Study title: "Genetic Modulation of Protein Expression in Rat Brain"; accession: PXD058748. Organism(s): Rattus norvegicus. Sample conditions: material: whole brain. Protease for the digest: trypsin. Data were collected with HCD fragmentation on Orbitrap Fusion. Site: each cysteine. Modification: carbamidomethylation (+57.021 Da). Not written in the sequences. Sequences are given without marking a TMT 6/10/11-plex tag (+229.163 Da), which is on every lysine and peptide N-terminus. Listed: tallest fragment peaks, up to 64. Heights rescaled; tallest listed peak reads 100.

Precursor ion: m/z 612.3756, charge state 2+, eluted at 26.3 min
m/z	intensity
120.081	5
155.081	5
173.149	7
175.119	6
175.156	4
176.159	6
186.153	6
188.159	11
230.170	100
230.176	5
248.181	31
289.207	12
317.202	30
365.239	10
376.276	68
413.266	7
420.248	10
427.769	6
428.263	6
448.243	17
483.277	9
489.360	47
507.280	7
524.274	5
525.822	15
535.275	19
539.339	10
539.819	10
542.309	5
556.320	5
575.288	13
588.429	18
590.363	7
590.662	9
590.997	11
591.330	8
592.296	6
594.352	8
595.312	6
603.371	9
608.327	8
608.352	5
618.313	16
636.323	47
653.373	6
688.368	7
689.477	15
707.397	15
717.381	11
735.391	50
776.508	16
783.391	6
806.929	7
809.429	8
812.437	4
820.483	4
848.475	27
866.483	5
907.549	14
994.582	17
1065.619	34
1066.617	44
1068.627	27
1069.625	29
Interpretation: SMSTVIK
Estimated confidence: 0.55
Other contenders: SMSTVLK (0.40)
I/L variants: identical fragment masses.
Fragment assignments (top candidate): 230.170 = cleaved tag, 376.276 = y1, 735.391 = b5, 489.360 = y2, 636.323 = b4, 317.202 = b1, 848.475 = b6, 535.275 = b3, 588.429 = y3, 448.243 = b2, 776.508 = y5, 618.313 = b4-H2O, 707.397 = a5, 689.477 = y4, 907.549 = y6, 289.207 = a1, 717.381 = b5-H2O, 420.248 = a2, 603.371 = prec-H2O^2+, 608.327 = a4, 507.280 = a3, 820.483 = a6